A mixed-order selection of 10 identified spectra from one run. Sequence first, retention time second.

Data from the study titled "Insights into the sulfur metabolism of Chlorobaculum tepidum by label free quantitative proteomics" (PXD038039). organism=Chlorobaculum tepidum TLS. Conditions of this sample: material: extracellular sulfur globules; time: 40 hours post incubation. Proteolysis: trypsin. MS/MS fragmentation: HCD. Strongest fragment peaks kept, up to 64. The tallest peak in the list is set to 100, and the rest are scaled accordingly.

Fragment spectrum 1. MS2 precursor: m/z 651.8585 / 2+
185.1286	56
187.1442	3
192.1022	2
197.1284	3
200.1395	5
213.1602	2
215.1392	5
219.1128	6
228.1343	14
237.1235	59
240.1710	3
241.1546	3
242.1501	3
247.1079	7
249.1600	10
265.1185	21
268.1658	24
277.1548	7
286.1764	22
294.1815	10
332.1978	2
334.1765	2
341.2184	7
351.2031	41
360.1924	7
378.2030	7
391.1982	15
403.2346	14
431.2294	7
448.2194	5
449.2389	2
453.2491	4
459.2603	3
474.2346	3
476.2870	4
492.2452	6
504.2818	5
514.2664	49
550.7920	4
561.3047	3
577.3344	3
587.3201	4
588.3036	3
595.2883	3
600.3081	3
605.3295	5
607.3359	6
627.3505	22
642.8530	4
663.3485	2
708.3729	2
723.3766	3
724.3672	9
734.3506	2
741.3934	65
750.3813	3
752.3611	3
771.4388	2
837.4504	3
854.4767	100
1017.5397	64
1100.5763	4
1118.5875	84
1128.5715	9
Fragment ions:
185.13 → b2
187.14 → internal LT-CO
197.13 → internal LT-H2O
200.14 → internal LN-CO
215.14 → internal LT
228.13 → internal LN
237.12 → internal TY-CO
247.11 → internal TY-H2O
265.12 → internal TY
268.17 → b3-H2O
277.15 → y2-NH3
286.18 → b3
294.18 → y2
334.18 → y3-NH3
341.22 → internal LNL
351.20 → y3
360.19 → internal LTY-H2O
378.20 → internal LTY
391.20 → internal YLN
431.23 → b4-H2O
448.22 → internal NLYG
449.24 → b4
492.25 → internal TYLN
504.28 → internal YLNL
514.27 → y4
550.79 → y9-H2O²⁺
607.34 → y10-H2O²⁺
627.35 → y5
642.85 → p-H2O²⁺
724.37 → y6-NH3
741.39 → y6
771.44 → b7-H2O
837.45 → y7-NH3
854.48 → y7
1017.54 → y8
1100.58 → y9-H2O
1118.59 → y9
Hits:
#1 ALTYLNLYGFK | 0.99
RT: 46.8 min

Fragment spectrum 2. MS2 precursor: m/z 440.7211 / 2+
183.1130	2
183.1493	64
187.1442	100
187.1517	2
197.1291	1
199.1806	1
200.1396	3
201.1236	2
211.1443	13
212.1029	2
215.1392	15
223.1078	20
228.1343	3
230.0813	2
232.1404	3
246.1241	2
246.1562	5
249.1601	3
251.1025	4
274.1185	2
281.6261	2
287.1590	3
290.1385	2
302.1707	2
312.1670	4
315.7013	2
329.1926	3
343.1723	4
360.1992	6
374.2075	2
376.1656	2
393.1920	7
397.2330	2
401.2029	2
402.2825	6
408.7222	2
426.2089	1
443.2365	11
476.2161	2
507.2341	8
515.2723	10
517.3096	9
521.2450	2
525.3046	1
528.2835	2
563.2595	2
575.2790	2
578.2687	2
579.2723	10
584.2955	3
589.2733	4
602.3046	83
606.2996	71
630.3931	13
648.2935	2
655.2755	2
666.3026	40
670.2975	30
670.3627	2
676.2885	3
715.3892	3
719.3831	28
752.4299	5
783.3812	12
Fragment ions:
187.14 → a2
197.13 → b2-H2O
215.14 → b2
246.16 → y2
281.63 → y4-NH3²⁺
290.14 → y4²⁺
302.17 → b3
329.19 → y3-CH4SO
376.17 → y3-NH3
393.19 → y3
408.72 → p-CH4SO²⁺
515.27 → y4-CH4SO
579.27 → y4
602.30 → y5-CH4SO
648.29 → y5-H2O
666.30 → y5
715.39 → y6-CH4SO
Hits:
#1 TLSWM[Oxidation]AR | 0.98
RT: 32.5 min

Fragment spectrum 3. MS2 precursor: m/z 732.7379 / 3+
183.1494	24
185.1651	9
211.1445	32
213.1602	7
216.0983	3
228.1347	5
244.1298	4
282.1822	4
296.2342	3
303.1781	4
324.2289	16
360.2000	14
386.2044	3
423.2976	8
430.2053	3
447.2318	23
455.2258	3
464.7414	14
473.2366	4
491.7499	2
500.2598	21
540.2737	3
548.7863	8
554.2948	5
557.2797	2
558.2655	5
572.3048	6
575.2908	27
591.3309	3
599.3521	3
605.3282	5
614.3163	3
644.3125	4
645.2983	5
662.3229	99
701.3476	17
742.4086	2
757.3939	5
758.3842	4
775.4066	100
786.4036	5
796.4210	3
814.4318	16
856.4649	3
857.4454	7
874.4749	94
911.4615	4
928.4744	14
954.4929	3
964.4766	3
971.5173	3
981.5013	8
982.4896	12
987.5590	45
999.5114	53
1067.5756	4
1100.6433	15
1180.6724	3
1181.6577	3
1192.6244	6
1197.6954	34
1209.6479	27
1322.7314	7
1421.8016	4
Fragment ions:
183.15 → internal PL-CO
185.17 → internal IV-CO
211.14 → internal PL
213.16 → internal IV
216.10 → internal SQ
228.13 → internal LN
244.13 → internal DK
282.18 → internal APL
303.18 → y3
324.23 → internal PLI
360.20 → y4
386.20 → b4
423.30 → internal PLIV
430.21 → y5-NH3
447.23 → y5
455.23 → b5-H2O
464.74 → b9²⁺
473.24 → b5
491.75 → b10-NH3²⁺
500.26 → b10²⁺
540.27 → b11-NH3²⁺
548.79 → b11²⁺
554.29 → b6-H2O
557.28 → y6-H2O
558.27 → y6-NH3
572.30 → b6
575.29 → y6
599.35 → y12²⁺
605.33 → b12²⁺
644.31 → y7-H2O
645.30 → y7-NH3
662.32 → y7
701.35 → b7
757.39 → y8-H2O
758.38 → y8-NH3
775.41 → y8
796.42 → b8-H2O
814.43 → b8
856.46 → y9-H2O
857.45 → y9-NH3
874.47 → y9
928.47 → b9
971.52 → a10
981.50 → b10-H2O
982.49 → b10-NH3
987.56 → y10
999.51 → b10
1100.64 → y11
1180.67 → y12-NH3
1181.66 → a12
1192.62 → b12-NH3
1197.70 → y12
1209.65 → b12
1322.73 → b13
1421.80 → b14
Hits:
#1 AADKSVELNAPLIVISQSGGAR | 0.99
RT: 43.0 min

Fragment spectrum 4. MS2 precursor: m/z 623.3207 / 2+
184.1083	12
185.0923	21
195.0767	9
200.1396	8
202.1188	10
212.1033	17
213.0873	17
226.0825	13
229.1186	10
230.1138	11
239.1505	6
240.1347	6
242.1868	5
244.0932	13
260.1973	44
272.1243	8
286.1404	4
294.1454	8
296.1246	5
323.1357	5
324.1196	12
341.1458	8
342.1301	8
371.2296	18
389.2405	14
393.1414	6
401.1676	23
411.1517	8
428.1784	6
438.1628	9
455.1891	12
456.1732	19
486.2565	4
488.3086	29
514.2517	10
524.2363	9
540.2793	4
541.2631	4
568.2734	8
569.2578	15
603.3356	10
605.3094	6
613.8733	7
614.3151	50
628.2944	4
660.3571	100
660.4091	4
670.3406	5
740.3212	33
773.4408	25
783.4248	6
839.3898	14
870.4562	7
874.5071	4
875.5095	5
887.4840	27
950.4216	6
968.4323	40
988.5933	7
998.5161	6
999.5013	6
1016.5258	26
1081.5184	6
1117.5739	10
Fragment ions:
202.12 → a2
212.10 → b2-H2O
213.09 → b2-NH3
226.08 → internal EN-H2O
229.12 → internal VE
230.11 → b2
242.19 → y2-H2O
244.09 → internal EN
260.20 → y2
272.12 → internal GDV
286.14 → internal IGD
341.15 → b3-H2O
342.13 → b3-NH3
371.23 → y3-H2O
389.24 → y3
401.17 → internal GDVE
455.19 → b4-H2O
456.17 → b4-NH3
488.31 → y4
568.27 → b5-H2O
569.26 → b5-NH3
603.34 → y5
614.32 → p-H2O²⁺
660.36 → y6
740.32 → b7-H2O
773.44 → y7
839.39 → b8-H2O
870.46 → y8-NH3
887.48 → y8
968.43 → b9-H2O
998.52 → y9-H2O
999.50 → y9-NH3
1016.53 → y9
1081.52 → b10-H2O
1117.57 → y10
Hits:
#1 QTENIGDVEIK | 0.99
RT: 33.1 min

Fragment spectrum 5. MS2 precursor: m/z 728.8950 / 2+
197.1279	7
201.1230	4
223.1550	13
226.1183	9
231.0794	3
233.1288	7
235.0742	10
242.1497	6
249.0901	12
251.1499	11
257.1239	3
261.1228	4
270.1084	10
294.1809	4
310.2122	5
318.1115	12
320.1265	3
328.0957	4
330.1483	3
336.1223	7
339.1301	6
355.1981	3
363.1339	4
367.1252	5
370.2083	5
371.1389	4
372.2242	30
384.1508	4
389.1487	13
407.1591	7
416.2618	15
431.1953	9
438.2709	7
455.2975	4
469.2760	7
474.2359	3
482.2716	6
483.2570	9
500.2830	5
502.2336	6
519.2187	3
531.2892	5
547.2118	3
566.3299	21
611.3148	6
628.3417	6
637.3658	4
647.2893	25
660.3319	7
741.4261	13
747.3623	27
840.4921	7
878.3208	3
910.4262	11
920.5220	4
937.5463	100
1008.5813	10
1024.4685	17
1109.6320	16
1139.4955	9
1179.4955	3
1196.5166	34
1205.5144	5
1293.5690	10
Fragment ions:
201.12 → b2
310.21 → internal PVL
318.11 → internal SM[Oxidation]T-H2O
320.13 → internal M[Oxidation]TA
330.15 → b3-H2O
336.12 → internal SM[Oxidation]T
355.20 → y3-NH3
370.21 → internal LQQ
372.22 → y3
407.16 → internal SM[Oxidation]TA
431.20 → b4-H2O
438.27 → internal PVLQ
469.28 → y8²⁺
482.27 → y4-H2O
483.26 → y4-NH3
500.28 → y4
502.23 → b5-H2O
566.33 → internal PVLQQ
611.31 → y5-NH3
628.34 → y5
741.43 → y6
840.49 → y7
920.52 → y8-NH3
937.55 → y8
1008.58 → y9
1109.63 → y10
Hits:
#1 ISM[Oxidation]TAPVLQQPQK | 0.99
Likely also present: YPGDNYSEDLQR (2+, m/z 728.82): b2 261.12, y3 416.26, y4 531.29, b5 547.21, y5 660.33, y6 747.36, y7 910.43, y8 1024.47, y9 1139.50, y10 1196.52, y11 1293.57
RT: 31.5 min

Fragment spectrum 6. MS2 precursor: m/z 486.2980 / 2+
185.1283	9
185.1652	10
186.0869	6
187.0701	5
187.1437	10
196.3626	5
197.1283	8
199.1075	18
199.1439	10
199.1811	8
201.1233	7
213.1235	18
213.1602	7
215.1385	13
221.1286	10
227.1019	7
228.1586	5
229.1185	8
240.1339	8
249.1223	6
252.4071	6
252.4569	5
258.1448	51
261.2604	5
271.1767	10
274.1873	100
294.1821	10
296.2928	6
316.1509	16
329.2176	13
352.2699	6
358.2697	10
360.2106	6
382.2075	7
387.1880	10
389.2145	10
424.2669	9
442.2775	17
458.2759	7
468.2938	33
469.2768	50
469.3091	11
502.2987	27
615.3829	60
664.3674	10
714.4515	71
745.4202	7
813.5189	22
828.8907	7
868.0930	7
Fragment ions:
185.17 → internal VL-CO
199.14 → internal VV
201.12 → internal LD-CO
213.16 → internal VL
229.12 → internal LD
240.13 → b3-H2O
258.14 → b3
274.19 → y2
389.21 → y3
502.30 → y4
615.38 → y5
714.45 → y6
813.52 → y7
Hits:
#1 SAVVLLDVR | 0.99
RT: 41.1 min

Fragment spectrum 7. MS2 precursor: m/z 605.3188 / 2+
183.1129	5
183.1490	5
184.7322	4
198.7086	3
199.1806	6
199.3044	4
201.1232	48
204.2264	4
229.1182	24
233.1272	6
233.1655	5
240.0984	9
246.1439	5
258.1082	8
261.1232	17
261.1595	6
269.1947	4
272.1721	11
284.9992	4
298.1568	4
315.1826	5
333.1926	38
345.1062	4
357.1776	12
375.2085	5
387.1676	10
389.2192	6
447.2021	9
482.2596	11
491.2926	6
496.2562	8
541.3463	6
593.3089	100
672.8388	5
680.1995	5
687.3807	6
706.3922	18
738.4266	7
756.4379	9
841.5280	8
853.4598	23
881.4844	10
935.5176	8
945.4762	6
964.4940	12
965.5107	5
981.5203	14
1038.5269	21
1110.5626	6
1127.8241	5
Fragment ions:
201.12 → a2
229.12 → b2
233.13 → internal PY-CO
233.17 → internal FL-CO
240.10 → internal EQ-H2O
258.11 → internal EQ
261.12 → internal PY
261.16 → internal FL
315.18 → y2-H2O
333.19 → y2
357.18 → b3
389.22 → internal QFL
447.20 → internal PYW
496.26 → y3
593.31 → y4
706.39 → y5
853.46 → y6
964.49 → y7-NH3
981.52 → y7
1110.56 → y8
Hits:
#1 VEQFLPYWK | 0.99
RT: 44.1 min

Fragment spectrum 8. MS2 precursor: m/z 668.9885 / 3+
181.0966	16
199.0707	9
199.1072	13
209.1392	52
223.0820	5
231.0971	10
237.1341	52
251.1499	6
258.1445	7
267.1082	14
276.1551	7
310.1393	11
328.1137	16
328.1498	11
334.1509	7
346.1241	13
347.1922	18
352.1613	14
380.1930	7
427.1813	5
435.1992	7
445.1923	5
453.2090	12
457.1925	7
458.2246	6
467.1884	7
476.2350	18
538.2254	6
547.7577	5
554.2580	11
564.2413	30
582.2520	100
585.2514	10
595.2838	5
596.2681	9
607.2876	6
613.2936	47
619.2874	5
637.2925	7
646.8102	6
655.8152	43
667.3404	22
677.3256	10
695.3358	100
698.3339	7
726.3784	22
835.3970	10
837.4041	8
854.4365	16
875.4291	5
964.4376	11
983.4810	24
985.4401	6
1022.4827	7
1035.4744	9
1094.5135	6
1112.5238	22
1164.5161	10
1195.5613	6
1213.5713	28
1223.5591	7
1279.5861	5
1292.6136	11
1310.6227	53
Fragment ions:
181.10 → internal PT-H2O
199.11 → internal PT
209.14 → a2
231.10 → internal TE
237.13 → b2
251.15 → internal IH
258.14 → y2-H2O
267.11 → internal HE
276.16 → y2
310.14 → internal PTE-H2O
328.11 → internal DTE-H2O
328.15 → internal PTE
334.15 → b3-H2O
346.12 → internal DTE
347.19 → y3
352.16 → b3
380.19 → internal IHE
435.20 → b4-H2O
445.19 → internal VDTE
453.21 → b4
457.19 → internal PTEE
458.22 → y4-H2O
467.19 → internal HEAE
476.24 → y4
547.76 → y9-H2O²⁺
554.26 → a5
564.24 → b5-H2O
582.25 → b5
585.25 → internal PTEEQ
595.28 → y5-H2O
596.27 → y5-NH3
607.29 → y10²⁺
613.29 → y5
646.81 → y11-H2O²⁺
655.82 → y11²⁺
667.34 → a6
677.33 → b6-H2O
695.34 → b6
698.33 → internal PTEEQI
726.38 → y6
837.40 → y7-NH3
854.44 → y7
875.43 → b8-H2O
983.48 → y8
1022.48 → b9
1094.51 → y9-H2O
1112.52 → y9
1195.56 → y10-H2O
1213.57 → y10
1279.59 → b11
1292.61 → y11-H2O
1310.62 → y11
Hits:
#1 HVDTEIPTEEQIHEAEK | 0.99
RT: 31.6 min

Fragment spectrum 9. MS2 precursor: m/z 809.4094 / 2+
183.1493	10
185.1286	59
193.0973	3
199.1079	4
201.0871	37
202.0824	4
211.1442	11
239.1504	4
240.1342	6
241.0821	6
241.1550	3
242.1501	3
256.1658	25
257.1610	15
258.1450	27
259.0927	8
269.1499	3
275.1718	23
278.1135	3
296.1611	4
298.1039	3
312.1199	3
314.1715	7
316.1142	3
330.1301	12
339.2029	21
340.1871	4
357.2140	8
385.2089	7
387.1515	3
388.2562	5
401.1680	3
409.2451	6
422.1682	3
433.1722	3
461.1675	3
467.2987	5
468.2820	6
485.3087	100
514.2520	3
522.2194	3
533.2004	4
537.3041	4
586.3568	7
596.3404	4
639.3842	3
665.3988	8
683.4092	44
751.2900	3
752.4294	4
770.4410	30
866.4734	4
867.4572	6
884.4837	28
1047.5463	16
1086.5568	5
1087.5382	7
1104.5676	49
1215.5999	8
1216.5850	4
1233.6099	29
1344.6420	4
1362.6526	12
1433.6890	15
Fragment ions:
183.15 → internal PI-CO
185.13 → b2
199.11 → internal PT
201.09 → internal AE
202.08 → internal NS
211.14 → internal PI
241.08 → internal EE-H2O
242.15 → internal IQ
256.17 → b3
257.16 → y2-H2O
258.15 → y2-NH3
259.09 → internal EE
275.17 → y2
278.11 → internal YN
296.16 → internal PTP
298.10 → internal EEG-H2O
312.12 → internal AEE-H2O
314.17 → internal LAE
316.11 → internal EEG
330.13 → internal AEE
339.20 → internal PIQ
357.21 → a4
385.21 → b4
387.15 → internal AEEG
388.26 → y3
409.25 → internal PTPI
422.17 → internal GYNS
467.30 → y4-H2O
468.28 → y4-NH3
485.31 → y4
514.25 → b5
537.30 → internal PTPIQ
586.36 → y5
665.40 → y6-H2O
683.41 → y6
752.43 → y7-H2O
770.44 → y7
866.47 → y8-H2O
867.46 → y8-NH3
884.48 → y8
1047.55 → y9
1086.56 → y10-H2O
1087.54 → y10-NH3
1104.57 → y10
1215.60 → y11-H2O
1216.59 → y11-NH3
1233.61 → y11
1344.64 → y12-H2O
1362.65 → y12
1433.69 → y13
Hits:
#1 ALAEEGYNSPTPIQK | 0.99
RT: 31.9 min

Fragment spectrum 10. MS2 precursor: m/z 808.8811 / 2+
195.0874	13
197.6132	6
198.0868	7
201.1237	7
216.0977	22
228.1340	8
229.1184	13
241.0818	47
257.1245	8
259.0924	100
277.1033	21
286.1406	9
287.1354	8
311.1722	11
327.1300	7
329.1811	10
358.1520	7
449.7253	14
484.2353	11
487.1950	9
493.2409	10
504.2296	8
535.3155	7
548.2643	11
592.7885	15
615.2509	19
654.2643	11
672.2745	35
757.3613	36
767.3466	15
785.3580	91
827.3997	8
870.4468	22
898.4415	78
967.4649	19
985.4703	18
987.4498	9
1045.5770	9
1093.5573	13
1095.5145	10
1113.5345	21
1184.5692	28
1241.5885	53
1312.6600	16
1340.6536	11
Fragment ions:
195.09 → b2
198.09 → internal SQ-H2O
201.12 → internal LS
216.10 → internal SQ
228.13 → internal AGV
229.12 → internal VE
257.12 → internal QAG
259.09 → y2-H2O
277.10 → y2
286.14 → internal GVE
287.14 → internal SQA
311.17 → internal LSQ-H2O
329.18 → internal LSQ
358.15 → b3
449.73 → b8²⁺
484.24 → b9-H2O²⁺
487.20 → b4
493.24 → b9²⁺
504.23 → y5
548.26 → b10-H2O²⁺
592.79 → b11²⁺
615.25 → b5
654.26 → b6-H2O
672.27 → b6
757.36 → a7
767.35 → b7-H2O
785.36 → b7
870.45 → a8
898.44 → b8
967.46 → b9-H2O
985.47 → b9
1095.51 → b10-H2O
1113.53 → b10
1184.57 → b11
1241.59 → b12
1312.66 → a13
1340.65 → b13
Hits:
#1 HGYEQGLLSQAGVEE | 0.99
RT: 38.1 min